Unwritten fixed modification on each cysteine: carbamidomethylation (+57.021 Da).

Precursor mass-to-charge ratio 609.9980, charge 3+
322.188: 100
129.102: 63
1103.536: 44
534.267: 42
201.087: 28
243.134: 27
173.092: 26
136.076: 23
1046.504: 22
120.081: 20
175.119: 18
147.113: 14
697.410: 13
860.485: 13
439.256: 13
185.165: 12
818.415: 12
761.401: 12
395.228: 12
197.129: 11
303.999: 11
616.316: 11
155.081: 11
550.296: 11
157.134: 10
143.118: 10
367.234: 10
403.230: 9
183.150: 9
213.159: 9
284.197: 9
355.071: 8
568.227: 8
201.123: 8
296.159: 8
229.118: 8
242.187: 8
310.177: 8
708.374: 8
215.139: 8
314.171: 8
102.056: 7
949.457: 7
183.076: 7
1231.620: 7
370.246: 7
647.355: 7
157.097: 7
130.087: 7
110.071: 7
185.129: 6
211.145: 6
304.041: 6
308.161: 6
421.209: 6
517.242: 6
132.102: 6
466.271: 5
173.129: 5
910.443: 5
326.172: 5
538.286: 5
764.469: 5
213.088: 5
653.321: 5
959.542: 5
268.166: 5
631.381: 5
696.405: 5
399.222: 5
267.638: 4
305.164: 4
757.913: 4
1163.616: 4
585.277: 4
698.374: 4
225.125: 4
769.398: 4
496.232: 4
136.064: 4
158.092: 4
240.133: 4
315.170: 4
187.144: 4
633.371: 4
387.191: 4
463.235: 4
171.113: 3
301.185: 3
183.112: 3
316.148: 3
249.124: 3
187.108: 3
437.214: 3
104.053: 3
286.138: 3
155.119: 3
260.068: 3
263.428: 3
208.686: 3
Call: EALVALKGPMGNIPDFR - secure, 99%
Mods: none; Molecular formula: C82H134N22O23S; Share of listed intensity explained: 57%; Cleavages seen: 14 of 16; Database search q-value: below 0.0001; Protein match: Type VI secretion protein, VC_A0107 family (HCBAA847_1598, A0AAI8MNF5); Protein positions: 119-135; Observed mass: 1826.972 Da
Interpreted peaks: 102.056 (a1+), 104.053 (imm(M)), 120.081 (imm(F)), 143.118 (VA-CO internal), 155.081 (GP internal), 157.134 (AL-CO internal), 158.092 (y1-NH3+), 171.113 (VA internal), 173.092 (a2+), 175.119 (y1+), 183.076 (b2-H2O+), 183.150 (IP-CO internal), 185.129 (AL internal), 185.165 (LV-CO internal), 201.087 (b2+), 211.145 (IP internal), 213.088 (PD internal), 213.159 (LV internal), 242.187 (LK internal), 267.638 (y4++), 284.197 (ALV internal), 296.159 (b3-H2O+), 305.164 (y2-NH3+), 314.171 (b3+), 315.170 (y5-H2O++), 322.188 (y2+), 326.172 (IPD internal), 370.246 (ALKG internal), 395.228 (b4-H2O+), 437.214 (y3+), 466.271 (b5-H2O+), 517.242 (y4-NH3+), 534.267 (y4+), 616.316 (y11++), 647.355 (y5+), 708.374 (y13++), 757.913 (y14++), 761.401 (y6+), 764.469 (b8-H2O+), 818.415 (y7+), 949.457 (y8+), 1046.504 (y9+), 1103.536 (y10+), 1163.616 (b12-H2O+), 1231.620 (y11+)

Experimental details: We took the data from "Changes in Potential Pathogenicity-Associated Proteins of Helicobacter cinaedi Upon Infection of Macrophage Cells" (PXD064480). Taxonomy: Helicobacter cinaedi CCUG 18818 = ATCC BAA-847. Sample conditions: strain: ATCC BAA-847. Digested with trypsin. MS used: Q Exactive HF.